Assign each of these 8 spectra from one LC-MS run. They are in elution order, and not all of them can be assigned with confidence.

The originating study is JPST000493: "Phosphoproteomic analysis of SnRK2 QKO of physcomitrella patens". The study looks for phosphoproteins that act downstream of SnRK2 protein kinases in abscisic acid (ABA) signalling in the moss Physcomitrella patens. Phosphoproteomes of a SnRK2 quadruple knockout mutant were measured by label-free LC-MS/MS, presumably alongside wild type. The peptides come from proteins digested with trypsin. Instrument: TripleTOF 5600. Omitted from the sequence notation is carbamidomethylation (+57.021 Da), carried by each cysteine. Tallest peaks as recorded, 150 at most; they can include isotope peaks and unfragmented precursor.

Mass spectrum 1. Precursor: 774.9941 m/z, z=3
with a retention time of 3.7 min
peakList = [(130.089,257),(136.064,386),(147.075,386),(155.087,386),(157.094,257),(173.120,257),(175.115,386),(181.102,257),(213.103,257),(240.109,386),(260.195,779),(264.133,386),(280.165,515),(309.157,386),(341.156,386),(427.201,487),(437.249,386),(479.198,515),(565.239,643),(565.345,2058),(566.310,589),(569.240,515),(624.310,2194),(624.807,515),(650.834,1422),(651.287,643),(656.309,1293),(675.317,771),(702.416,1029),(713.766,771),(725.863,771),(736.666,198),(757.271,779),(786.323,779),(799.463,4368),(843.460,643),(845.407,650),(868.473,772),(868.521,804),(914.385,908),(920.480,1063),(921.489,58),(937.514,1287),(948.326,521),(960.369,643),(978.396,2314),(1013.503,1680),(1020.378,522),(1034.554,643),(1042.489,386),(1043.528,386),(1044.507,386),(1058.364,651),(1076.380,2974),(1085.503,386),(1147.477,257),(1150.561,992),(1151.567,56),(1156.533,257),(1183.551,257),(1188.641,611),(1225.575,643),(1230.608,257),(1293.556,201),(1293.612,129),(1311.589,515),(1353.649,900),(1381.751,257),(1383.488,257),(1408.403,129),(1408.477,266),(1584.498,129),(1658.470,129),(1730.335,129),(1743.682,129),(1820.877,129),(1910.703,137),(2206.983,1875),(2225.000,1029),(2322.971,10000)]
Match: S(+79.97)SSSM(+15.99)RESAGPPSS(+79.97)PGGSGALLK
Est. probability: 20%
Other possibilities: SS(+79.97)SSM(+15.99)RESAGPPSS(+79.97)PGGSGALLK [20%]; SSS(+79.97)SM(+15.99)RESAGPPSS(+79.97)PGGSGALLK [15%]; SSSS(+79.97)M(+15.99)RESAGPPSS(+79.97)PGGSGALLK [10%]
Fragment matches for the leading candidate:
mz,ion
2322.971,p
799.463,y9
1076.380,b10
978.396,b10-H3PO4
624.310,y13++
702.416,y8
1150.561,y12
260.195,y2
868.473,y10-H3PO4
713.766,b14-H3PO4++
1058.364,b10-H2O
948.326,b8
624.807,y13++ 13C
130.089,y1-NH3
1230.608,y13-NH3
1151.567,y12 13C

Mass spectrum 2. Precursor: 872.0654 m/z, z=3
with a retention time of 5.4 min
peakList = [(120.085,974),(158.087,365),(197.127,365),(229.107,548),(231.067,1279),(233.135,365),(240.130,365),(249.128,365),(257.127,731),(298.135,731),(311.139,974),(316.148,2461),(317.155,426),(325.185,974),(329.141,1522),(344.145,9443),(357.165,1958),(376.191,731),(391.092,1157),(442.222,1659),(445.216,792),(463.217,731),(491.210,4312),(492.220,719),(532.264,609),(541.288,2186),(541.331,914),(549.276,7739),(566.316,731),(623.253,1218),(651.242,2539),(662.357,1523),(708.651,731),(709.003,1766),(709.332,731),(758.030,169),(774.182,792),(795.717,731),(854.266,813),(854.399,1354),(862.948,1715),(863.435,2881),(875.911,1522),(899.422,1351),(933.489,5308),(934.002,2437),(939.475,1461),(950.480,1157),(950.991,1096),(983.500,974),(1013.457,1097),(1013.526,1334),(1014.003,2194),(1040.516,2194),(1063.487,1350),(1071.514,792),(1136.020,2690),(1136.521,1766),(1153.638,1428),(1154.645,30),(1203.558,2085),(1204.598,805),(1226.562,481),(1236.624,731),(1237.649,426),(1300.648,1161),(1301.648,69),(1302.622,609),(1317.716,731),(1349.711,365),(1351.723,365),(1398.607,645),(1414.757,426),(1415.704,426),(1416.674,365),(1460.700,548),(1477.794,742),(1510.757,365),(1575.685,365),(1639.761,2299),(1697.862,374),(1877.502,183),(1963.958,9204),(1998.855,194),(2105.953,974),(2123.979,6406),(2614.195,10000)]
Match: DDLFCPVQGAIM(+15.99)ITAS(+79.97)HLPYNR
Est. probability: 85%
Theoretical neutral mass: 2613.1757 Da; Intensity explained: 49%
Fragment matches:
mz,ion
344.145,b3
1963.958,y17
549.276,y4
2123.979,y18
933.489,y17-H3PO4++
491.210,b4
1136.020,y19++
651.242,b5
316.148,a3
1639.761,y14
1040.516,y9-H3PO4
1136.521,y19++ 13C
662.357,y5
875.911,y15-NH3++
939.475,y8-H3PO4
1300.648,y11-H3PO4
325.185,internal PVQ
2105.953,y18-H2O
463.217,a4
1398.607,y11
197.127,internal PV
1301.648,y11-H3PO4 13C

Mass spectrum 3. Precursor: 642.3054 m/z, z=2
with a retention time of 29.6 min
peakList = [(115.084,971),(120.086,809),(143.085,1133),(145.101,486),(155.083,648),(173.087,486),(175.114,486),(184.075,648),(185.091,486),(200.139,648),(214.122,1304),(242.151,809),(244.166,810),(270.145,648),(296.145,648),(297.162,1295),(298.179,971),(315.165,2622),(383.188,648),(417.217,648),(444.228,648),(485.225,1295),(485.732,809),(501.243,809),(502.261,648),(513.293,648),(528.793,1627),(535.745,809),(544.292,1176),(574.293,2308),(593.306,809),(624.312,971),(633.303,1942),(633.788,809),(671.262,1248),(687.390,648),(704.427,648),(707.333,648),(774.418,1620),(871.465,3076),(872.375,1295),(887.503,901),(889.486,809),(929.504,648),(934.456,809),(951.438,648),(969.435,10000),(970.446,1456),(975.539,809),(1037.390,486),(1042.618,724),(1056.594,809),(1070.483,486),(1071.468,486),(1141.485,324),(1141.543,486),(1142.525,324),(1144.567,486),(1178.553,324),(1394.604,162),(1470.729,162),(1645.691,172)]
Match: AAATPSLFGGS(+79.97)PK
Est. probability: 99%
Theoretical neutral mass: 1282.5959 Da; Intensity explained: 56%
Fragment matches:
mz,ion
969.435,y9
871.465,y9-H3PO4
315.165,b4
574.293,y6-H3PO4
633.303,p-H2O++
774.418,y8-H3PO4
970.446,y9 13C
214.122,b3
485.225,y9++
872.375,y8
115.084,a2
244.166,y2
535.745,y10++
593.306,p-H3PO4++
633.788,p-NH3++
270.145,internal ATP
502.261,internal PSLFG
687.390,y7-H3PO4
951.438,y9-H2O
1070.483,y10
185.091,internal PS
1141.543,y11

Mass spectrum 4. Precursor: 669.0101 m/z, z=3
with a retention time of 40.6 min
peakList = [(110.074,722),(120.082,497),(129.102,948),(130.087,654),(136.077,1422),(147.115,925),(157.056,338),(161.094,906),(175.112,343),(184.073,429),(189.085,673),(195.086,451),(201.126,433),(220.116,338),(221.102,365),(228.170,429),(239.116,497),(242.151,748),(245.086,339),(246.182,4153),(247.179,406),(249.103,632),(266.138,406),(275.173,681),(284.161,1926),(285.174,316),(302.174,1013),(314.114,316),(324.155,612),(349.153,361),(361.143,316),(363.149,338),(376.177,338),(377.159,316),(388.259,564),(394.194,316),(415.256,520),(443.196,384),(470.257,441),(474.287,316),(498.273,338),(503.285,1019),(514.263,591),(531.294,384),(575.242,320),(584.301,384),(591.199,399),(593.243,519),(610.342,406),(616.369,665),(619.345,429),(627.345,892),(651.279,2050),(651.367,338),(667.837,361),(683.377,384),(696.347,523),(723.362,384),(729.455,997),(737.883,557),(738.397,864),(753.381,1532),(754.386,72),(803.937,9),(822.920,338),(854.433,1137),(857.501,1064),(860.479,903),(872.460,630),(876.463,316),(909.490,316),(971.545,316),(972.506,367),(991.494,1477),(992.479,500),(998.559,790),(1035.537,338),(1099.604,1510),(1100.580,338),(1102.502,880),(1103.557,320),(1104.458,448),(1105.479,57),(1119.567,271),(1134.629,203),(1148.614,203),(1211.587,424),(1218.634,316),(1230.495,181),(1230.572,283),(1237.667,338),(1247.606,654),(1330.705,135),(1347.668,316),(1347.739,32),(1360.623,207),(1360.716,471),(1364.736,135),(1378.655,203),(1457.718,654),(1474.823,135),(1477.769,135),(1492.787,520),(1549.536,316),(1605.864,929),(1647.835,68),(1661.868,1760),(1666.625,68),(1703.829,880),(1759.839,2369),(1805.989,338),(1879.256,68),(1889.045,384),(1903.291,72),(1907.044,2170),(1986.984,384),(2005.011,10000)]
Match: TSILQQHTGS(+79.97)LRELDVK
Est. probability: 95%
Theoretical neutral mass: 2004.0041 Da; Intensity explained: 44%; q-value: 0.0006
Fragment matches:
mz,ion
2005.011,p
246.182,y2
1759.839,b15
284.161,b3-H2O
1661.868,b15-H3PO4
1099.604,y10-H3PO4
302.174,b3
129.102,y1-H2O
1605.864,y14-H3PO4
147.115,y1
161.094,a2
1703.829,y14
998.559,y9-H3PO4
110.074,immonium H
189.085,b2
130.087,y1-NH3
514.263,internal RELD
415.256,b4
1492.787,y13-H3PO4
228.170,y2-H2O
822.920,b14++
1035.537,b10-H3PO4
1805.989,y16-H3PO4
474.287,y4
909.490,b8
1148.614,b11-H3PO4
1364.736,y12-H3PO4
Probably co-isolated: SDYNGALIDIGAK, charge 2, m/z 668.84; its peaks: y3 275.173, y5 503.285, y6 616.369, y7 729.455

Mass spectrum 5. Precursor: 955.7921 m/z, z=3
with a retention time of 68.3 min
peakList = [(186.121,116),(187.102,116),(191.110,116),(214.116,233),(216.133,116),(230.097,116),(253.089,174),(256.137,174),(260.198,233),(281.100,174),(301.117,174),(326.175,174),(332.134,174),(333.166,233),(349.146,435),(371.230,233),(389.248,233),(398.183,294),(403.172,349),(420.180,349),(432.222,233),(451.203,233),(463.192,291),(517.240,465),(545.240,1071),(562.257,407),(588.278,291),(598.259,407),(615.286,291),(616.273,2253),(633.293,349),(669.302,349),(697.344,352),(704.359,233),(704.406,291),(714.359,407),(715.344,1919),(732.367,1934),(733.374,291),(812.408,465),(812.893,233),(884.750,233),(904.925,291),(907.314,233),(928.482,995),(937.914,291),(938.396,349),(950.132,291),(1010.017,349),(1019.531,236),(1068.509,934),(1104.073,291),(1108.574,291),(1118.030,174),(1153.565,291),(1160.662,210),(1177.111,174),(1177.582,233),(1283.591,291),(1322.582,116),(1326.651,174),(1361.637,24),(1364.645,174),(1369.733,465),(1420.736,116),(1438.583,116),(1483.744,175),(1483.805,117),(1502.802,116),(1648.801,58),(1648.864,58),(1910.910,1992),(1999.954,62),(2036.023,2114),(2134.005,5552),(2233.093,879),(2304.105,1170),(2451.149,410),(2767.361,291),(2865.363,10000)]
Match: GGVSNFAVPDLSGT(+79.97)NGQGAKPFSHAEIK
Est. probability: 50%
Other possibilities: GGVSNFAVPDLS(+79.97)GTNGQGAKPFSHAEIK [35%]
Fragment matches for the leading candidate:
mz,ion
2865.363,p
2134.005,y20
616.273,b7-NH3
2036.023,y20-H3PO4
732.367,b8
715.344,b8-NH3
2304.105,y22
545.240,b6-NH3
928.482,y8
2233.093,y21
812.408,b9-NH3
1369.733,y13
2451.149,y23
562.257,b6
714.359,b8-H2O
633.293,b7
669.302,internal PFSHAE
950.132,p-NH3+++
615.286,b7-H2O
733.374,b8 13C
904.925,y17++
432.222,internal NFAV
214.116,b3
260.198,y2
371.230,y3-H2O
884.750,y25+++
1483.744,y14
1177.111,y23-H3PO4++
1326.651,y25++
186.121,a3

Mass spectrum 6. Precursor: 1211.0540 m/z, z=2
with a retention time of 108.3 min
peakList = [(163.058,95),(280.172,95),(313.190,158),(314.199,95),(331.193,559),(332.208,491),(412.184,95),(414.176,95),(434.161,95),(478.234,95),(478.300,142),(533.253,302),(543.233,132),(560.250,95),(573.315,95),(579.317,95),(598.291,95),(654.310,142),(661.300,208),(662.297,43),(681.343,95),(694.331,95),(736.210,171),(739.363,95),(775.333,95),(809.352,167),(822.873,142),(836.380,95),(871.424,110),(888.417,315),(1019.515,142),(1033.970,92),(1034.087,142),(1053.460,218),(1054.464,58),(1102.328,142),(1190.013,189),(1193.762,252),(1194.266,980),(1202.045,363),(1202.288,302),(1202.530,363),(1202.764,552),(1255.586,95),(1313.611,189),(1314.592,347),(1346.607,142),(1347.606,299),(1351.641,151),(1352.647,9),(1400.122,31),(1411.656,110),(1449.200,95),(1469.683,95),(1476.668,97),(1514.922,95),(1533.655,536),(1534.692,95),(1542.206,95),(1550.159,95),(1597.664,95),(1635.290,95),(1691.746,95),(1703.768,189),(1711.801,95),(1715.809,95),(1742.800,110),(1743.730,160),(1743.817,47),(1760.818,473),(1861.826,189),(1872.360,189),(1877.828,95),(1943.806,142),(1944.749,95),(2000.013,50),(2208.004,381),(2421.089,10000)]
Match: NVAAGM(+15.99)TGGLGYFLDEDDTFPSK
Est. probability: 90%
Theoretical neutral mass: 2420.0842 Da; Intensity explained: 24%; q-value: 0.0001
Fragment matches:
mz,ion
331.193,y3
1533.655,y13
1760.818,y16
2208.004,y21
1202.045,p-H2O++
1202.530,p-NH3++
888.417,b10
661.300,b7
1313.611,y11
1703.768,y15
1861.826,y17
809.352,y7
1743.730,y16-NH3
313.190,y3-H2O
1351.641,b14-NH3
654.310,b8-CH4SO
1943.806,b19
543.233,b6-NH3
1742.800,y16-H2O
1476.668,y12
560.250,b6
579.317,y5
694.331,y6
775.333,b9
1255.586,b13
1743.817,y16-H2O 13C
662.297,b7 13C
1352.647,b14-NH3 13C

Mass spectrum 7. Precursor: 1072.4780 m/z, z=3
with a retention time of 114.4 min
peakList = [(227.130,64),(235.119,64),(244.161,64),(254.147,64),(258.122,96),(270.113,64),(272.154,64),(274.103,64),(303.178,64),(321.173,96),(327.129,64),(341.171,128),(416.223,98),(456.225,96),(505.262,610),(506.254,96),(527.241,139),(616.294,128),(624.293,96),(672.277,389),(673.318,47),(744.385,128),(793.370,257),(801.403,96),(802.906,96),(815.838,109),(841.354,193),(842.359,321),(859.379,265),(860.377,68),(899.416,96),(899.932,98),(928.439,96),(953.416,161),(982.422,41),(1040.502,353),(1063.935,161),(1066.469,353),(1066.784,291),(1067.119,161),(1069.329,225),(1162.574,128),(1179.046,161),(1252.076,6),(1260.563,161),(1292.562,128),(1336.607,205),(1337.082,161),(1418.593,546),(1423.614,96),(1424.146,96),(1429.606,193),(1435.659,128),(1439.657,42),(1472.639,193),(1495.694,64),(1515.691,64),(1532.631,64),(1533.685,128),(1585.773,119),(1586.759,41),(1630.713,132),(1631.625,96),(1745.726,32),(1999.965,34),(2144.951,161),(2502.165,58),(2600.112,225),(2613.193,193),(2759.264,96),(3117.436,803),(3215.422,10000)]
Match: ASISGEAGGEPHLHQNPDGTTSTEGIS(+79.97)PSSSK
Est. probability: 85%
Theoretical neutral mass: 3214.4052 Da; Intensity explained: 77%; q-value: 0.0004
Fragment matches:
mz,ion
3215.422,p
505.262,y5
1418.593,y14
672.277,y13-H2O++
1066.469,p-H2O+++
842.359,y8
1066.784,p-NH3+++
859.379,b10
793.370,b16++
2600.112,y25
2613.193,b27-H3PO4
841.354,b10-H2O
1472.639,y29++
953.416,y9-H2O
1067.119,p-NH3+++ 13C
1179.046,y22++
527.241,b6-H2O
1630.713,y16
1162.574,y12-H3PO4
616.294,b7
744.385,y8-H3PO4
1435.659,y15-H3PO4
815.838,y16++
321.173,y3
899.416,b18++
2759.264,y28-H3PO4
860.377,b10 13C
244.161,a3
254.147,b3-H2O
274.103,internal SGE
327.129,internal NPD
2502.165,y25-H3PO4
673.318,b8

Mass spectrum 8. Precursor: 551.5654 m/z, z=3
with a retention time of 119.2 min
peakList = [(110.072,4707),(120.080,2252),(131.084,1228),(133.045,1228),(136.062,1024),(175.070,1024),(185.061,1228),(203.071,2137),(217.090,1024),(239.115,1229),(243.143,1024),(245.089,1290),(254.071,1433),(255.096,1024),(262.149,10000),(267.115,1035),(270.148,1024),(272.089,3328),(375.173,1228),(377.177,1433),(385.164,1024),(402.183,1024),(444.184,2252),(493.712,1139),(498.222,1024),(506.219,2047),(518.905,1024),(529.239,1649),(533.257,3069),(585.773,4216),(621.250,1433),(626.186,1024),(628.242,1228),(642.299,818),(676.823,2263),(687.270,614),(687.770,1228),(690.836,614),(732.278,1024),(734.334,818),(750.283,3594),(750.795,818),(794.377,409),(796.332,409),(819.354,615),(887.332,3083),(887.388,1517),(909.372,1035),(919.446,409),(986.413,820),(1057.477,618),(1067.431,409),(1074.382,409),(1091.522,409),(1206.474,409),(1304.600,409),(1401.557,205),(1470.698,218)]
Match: SDS(+79.97)LLAVHEDEDSR
Est. probability: 95%
Theoretical neutral mass: 1651.6727 Da; Intensity explained: 56%
Fragment matches:
mz,ion
262.149,y2
110.072,immonium H
585.773,y10++
750.283,y6
272.089,b3-H3PO4
887.332,y7
676.823,y12-H3PO4++
444.184,y7++
506.219,y4
529.239,y9++
377.177,y3
621.250,y5
493.712,y8++
175.070,a2
385.164,b4-H3PO4
518.905,p-H3PO4+++
732.278,y6-H2O
986.413,y8
734.334,y13-H3PO4++
687.270,b12-H2O++